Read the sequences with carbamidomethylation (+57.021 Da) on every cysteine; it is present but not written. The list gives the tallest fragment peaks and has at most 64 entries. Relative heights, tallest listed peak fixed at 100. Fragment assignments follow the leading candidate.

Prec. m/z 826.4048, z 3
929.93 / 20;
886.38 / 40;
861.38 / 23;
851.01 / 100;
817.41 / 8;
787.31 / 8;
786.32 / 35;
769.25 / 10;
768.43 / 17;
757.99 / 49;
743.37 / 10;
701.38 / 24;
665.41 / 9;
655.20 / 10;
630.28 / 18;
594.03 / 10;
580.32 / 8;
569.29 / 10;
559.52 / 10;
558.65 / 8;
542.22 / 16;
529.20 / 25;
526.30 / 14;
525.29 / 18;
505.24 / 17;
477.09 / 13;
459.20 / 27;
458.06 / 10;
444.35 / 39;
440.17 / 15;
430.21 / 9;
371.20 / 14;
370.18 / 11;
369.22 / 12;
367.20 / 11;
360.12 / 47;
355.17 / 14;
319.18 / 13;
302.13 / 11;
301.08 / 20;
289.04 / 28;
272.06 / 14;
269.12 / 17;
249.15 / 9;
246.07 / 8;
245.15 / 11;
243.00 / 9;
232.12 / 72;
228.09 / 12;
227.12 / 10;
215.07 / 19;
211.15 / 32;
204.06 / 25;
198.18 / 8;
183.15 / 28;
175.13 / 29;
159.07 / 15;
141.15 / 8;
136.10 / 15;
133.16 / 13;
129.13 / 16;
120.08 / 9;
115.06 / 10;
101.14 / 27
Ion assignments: immonium W = 159.07 | y(1) = 175.13 | a(2) = 204.06 | b(2) = 232.12 | b(3) = 360.12 | y(3) = 444.35 | b(4) = 459.20 | y(10)++ = 594.03 | y(13)++ = 701.38 | y(14)++ = 757.99 | y(6)-H2O = 768.43 | y(6)-H2O isotope = 769.25 | y(6) = 786.32 | y(6) isotope = 787.31 | y(15)++ = 851.01 | y(16)++ = 886.38 | y(17)++ = 929.93
First choice: ACQVCSAWIASGVVSDLNDLRR
ID confidence: low
Next best: ACQVCSAWIASGVVSDLNDIRR (low)
I/L variants: identical fragment masses.
Neutral mass: 2476.193 Da

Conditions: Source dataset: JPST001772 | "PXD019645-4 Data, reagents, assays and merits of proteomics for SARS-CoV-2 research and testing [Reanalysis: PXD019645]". The enzyme used for digestion was trypsin. The experiment used Orbitrap Fusion Lumos as its mass spectrometer. The fragment scans are low resolution (about ±0.5 m/z).